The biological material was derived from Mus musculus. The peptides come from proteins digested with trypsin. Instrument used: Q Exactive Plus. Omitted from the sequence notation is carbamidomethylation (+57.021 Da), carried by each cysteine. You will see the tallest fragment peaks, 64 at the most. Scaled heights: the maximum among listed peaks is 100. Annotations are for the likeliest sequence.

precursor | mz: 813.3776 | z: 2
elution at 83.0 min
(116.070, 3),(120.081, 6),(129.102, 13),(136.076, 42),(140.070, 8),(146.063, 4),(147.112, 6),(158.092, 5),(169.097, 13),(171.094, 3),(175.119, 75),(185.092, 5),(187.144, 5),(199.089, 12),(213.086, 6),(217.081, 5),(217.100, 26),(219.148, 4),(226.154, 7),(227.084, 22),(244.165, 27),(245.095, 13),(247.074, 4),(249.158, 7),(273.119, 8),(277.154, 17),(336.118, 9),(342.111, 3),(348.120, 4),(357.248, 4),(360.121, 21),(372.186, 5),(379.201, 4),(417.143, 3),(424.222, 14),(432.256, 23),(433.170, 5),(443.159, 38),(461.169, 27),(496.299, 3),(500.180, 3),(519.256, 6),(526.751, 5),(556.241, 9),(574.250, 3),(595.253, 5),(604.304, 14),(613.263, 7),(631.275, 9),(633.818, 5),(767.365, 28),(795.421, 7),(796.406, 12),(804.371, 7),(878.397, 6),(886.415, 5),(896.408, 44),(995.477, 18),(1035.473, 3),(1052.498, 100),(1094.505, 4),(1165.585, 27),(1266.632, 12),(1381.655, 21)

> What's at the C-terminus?
Arginine (R).

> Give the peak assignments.
y1 +R 175.119, y3 +KE 432.256, y5 +GD 604.304, y6 +Y 767.365, y7 +E 896.408, y8 +V 995.477, y9 +G 1052.498, y9(2+) 526.751, y10 +L 1165.585, y11 +T 1266.632, y11(2+) 633.818, y12 +D 1381.655, b2 +[Delta:H(2)C(2)]-AM[Oxidation] 245.095, b3 +D 360.121, b4 +T 461.169, b5 +L 574.250, b6 +G 631.275, y1-NH3 158.092, y7-H2O 878.397, y9-NH3 1035.473, b2-H2O 227.084, b3-H2O 342.111, b4-H2O 443.159, b5-H2O 556.241, b6-H2O 613.263, a2 217.100, precursor-H2O(2+) 804.371, int. DT 217.081, int. YGD 336.118, imm. Y 136.076

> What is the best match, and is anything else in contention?
[Delta:H(2)C(2)]-AM[Oxidation]DTLGVEYGDKER
ID confidence: 0.85

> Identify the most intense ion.
At m/z 1052.498 the ion is y9, which denotes the last 9 residues (GVEYGDKER), charge 1+.

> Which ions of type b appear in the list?
b2, b3, b4, b5 and b6.

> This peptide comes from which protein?
Guanine nucleotide-binding protein G(o) subunit alpha (Gnao1, P18872), residues 87 to 100.